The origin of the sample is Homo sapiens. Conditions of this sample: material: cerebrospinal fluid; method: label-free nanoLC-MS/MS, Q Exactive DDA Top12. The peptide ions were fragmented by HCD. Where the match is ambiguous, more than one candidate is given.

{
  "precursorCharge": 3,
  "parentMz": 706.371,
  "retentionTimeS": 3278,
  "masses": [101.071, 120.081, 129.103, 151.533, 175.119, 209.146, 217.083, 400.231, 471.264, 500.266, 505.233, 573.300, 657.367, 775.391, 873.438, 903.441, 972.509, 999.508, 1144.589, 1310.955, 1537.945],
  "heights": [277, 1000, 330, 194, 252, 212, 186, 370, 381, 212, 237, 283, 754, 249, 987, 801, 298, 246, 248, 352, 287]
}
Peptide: FPRPNYQLQVSESVAPGAR with an M+1 precursor 90%
Modified residues: none | Monoisotopic mass: 2115.0861 Da | Protein match: Protocadherin alpha-C2 (PCDHAC2, Q9Y5I4) | Species: Homo sapiens | Precursor neutral mass: 2116.091 Da (M+1 peak) | Order not shown by the fragments: F1-Y6, L8-Q9, S11-E12, S13-V14, P16-A18
Peaks accounted for:
- 175.119: y1
- 400.231: y4
- 471.264: y5
- 657.367: y7
- 873.438: y9
- 972.509: y10
- 775.391: b6
- 903.441: b7
- 1144.589: b9
- 999.508: b8-NH3
- 500.266: b8-NH3²⁺
- 217.083: int SE
- 101.071: imm(Q)
- 120.081: imm(F)